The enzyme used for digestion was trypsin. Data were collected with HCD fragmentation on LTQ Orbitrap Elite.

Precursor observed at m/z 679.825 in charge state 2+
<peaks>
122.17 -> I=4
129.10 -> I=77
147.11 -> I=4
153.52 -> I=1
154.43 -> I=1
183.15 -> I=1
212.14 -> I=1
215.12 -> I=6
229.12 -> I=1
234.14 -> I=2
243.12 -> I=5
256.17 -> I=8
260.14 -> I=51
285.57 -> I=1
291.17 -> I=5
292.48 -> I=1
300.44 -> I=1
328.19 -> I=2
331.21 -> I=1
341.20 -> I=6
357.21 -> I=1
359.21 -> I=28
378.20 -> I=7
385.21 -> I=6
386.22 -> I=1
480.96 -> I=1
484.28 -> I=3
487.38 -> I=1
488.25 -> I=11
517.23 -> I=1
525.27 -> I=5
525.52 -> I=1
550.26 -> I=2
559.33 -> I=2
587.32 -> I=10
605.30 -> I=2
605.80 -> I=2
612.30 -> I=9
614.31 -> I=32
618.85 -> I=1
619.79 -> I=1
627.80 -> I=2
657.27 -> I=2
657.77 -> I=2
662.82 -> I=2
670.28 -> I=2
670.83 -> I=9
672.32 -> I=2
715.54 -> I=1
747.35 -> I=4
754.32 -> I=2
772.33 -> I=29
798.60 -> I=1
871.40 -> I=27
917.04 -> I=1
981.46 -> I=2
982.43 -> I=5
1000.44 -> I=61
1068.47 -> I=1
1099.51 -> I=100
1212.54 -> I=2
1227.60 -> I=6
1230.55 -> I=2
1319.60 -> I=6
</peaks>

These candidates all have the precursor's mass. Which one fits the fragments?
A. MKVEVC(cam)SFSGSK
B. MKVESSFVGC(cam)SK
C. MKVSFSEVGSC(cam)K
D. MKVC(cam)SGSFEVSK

(A)
Tally of matched b and y ions: 20 for A, 12 for B, 9 for C and 10 for D.

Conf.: confident, 99%
Ion assignments: y1-H2O at 129.10; y1 at 147.11; internal VE at 229.12; y2 at 234.14; b2-NH3 at 243.12; b2 at 260.14; y3 at 291.17; a3 at 331.21; b3-H2O at 341.20; internal KVE at 357.21; b3 at 359.21; y4 at 378.20; b4 at 488.25; y5 at 525.27; y10 2+ at 550.26; a5 at 559.33; b5 at 587.32; y11-H2O 2+ at 605.30; y11-NH3 2+ at 605.80; y6 at 612.30; y11 2+ at 614.31; parent-H2O 2+ at 670.83; b6 at 747.35; y7-H2O at 754.32; y7 at 772.33; y8 at 871.40; b8 at 981.46; y9-H2O at 982.43; y9 at 1000.44; y10 at 1099.51; b11 at 1212.54; y11 at 1227.60